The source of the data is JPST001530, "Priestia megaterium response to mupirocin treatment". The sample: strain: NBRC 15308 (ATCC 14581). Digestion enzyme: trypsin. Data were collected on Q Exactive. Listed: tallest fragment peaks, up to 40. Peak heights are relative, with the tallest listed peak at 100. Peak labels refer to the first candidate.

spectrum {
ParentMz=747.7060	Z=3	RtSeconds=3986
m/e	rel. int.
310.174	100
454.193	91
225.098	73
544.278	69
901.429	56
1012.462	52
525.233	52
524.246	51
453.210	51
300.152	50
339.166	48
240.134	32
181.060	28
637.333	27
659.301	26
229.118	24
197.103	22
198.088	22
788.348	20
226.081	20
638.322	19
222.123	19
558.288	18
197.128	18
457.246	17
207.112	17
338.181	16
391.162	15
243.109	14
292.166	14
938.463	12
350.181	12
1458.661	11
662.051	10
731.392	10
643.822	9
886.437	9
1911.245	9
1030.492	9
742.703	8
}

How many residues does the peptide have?
Residues: 19.

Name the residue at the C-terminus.
The residue is lysine (K).

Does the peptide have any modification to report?
No modification to report.

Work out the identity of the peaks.
y2 = 310.174, y3 = 457.246, y4 = 544.278, y5 = 659.301, y6 = 788.348, y7 = 901.429, y10++ = 643.822, y12 = 1458.661, b2 = 243.109, y2-H2O = 292.166, y8-NH3 = 1012.462, b2-H2O = 225.098, b2-NH3 = 226.081, b3-H2O = 338.181, b3-NH3 = 339.166, b4-H2O = 453.210, b4-NH3 = 454.193, b5-H2O = 524.246, b5-NH3 = 525.233, b6-H2O = 637.333, b6-NH3 = 638.322, b9-NH3 = 938.463, int. LD = 229.118

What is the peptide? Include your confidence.
QNLDAIKGDEKQLEDSFYK, 0.99

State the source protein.
Phosphoglucomutase (pgcA, A0A0B6AJ53), residues 22 to 40.

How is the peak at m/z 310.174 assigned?
m/z 310.174 = y2; the last 2 residues (YK), charge 1+.

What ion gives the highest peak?
The m/z 310.174 peak is y2, meaning the last 2 residues (YK), charge 1+.